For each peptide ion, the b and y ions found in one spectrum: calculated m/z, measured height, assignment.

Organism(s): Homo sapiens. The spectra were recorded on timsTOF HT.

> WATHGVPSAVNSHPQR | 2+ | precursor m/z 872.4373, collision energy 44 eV
- 400.230:73 [y3]
- 496.230:34 [b4]
- 553.252:49 [b5]
- 624.321:68 [y5]
- 652.320:73 [b6]
- 995.502:100 [y9]
- 1092.554:62 [y10]
- 1120.553:31 [b11]
- 1248.644:66 [y12]

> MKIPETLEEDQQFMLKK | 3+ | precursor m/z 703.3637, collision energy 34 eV
- 260.143:83 [b2]
- 373.227:100 [b3]
- 388.292:78 [y3]
- 519.276:65 [y8^2]
- 648.319:87 [y10^2]
- 666.401:49 [y5]
- 794.459:27 [y6]
- 868.432:36 [y14^2]
- 924.974:60 [y15^2]

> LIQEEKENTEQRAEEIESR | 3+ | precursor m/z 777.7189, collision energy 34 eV
- 262.151:48 [y2]
- 559.283:44 [y9^2]
- 613.319:49 [b5]
- 731.350:58 [y12^2]
- 795.871:100 [y13^2]
- 859.919:49 [y14^2]
- 870.457:32 [b7]
- 914.440:51 [b15^2]
- 924.440:65 [y15^2]
- 988.961:79 [y16^2]
- 1035.503:27 [b17^2]
- 1052.991:24 [y17^2]
- 1214.590:43 [b10]

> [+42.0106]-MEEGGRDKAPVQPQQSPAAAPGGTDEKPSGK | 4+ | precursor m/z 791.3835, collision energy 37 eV
- 388.219:30 [y4]
- 536.767:19 [y11^2]
- 645.357:27 [y6]
- 691.849:69 [y15^2]
- 760.384:42 [y7]
- 847.402:58 [b15^2]
- 861.431:23 [y8]
- 890.918:39 [b16^2]
- 918.453:28 [y9]
- 939.444:49 [b17^2]
- 974.963:100 [b18^2]
- 975.474:48 [y10]
- 975.979:43 [y20^2]
- 1010.481:23 [b19^2]
- 1046.000:24 [b20^2]
- 1072.527:30 [y11]
- 1094.526:39 [b21^2]
- 1212.568:35 [b11]
- 1214.601:26 [y13]
- 1340.626:20 [b12]